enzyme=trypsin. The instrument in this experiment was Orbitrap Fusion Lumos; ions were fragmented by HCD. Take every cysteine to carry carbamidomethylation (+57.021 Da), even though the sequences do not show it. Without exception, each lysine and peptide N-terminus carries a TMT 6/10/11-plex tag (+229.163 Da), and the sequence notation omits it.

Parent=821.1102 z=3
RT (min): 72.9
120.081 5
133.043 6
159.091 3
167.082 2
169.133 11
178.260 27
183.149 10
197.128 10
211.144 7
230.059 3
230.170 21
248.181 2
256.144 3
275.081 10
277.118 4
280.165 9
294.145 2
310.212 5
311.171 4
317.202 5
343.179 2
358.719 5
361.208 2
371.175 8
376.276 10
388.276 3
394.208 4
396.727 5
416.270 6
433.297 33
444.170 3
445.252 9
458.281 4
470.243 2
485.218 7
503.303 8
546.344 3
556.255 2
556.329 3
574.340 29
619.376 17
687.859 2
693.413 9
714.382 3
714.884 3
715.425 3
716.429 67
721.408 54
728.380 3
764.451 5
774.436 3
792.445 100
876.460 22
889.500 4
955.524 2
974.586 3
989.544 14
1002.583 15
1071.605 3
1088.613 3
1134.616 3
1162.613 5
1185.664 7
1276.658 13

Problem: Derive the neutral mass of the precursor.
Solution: Computed: 2460.309 Da. Method: (m/z − 1.00728) × 3.

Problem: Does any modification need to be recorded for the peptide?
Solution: No, none to report.

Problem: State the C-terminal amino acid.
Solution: It is lysine (K).

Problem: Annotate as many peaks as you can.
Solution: y1 376.276, y2 433.297, y3 619.376, y4 716.429, y4^2+ 358.719, y5 876.460, y6 989.544, y7 1088.613, y8 1185.664, b1 317.202, b2 416.270, b3 503.303, b4 574.340, b5 721.408, b6 792.445, b7 889.500, b8 1002.583, b9 1162.613, b10 1276.658, b4-18 556.329, b6-18 774.436, a2 388.276, a4 546.344, a5 693.413, a6 764.451, a8 974.586, a9 1134.616, int PV-28 169.133, int PI-28 183.149, int PV 197.128, int PI 211.144, int CN 275.081, int PVL 310.212, int NPV 311.171, int PIC 371.175, int CPW 444.170, int PVLC 470.243, int PICN 485.218, imm F 120.081, imm C(cam) 133.043, imm W 159.091, tag ion 230.170

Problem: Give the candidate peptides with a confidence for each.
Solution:
* SVSAFAPICNPVLCPWGK (secure, 99%)

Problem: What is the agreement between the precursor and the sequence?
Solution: The mass error is +1.0 ppm, as the calculated m/z is 821.1094.

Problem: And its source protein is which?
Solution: S-formylglutathione hydrolase (A0A8C2MAB2), residues 178 to 195; the same sequence is also encoded elsewhere (other genes: 1).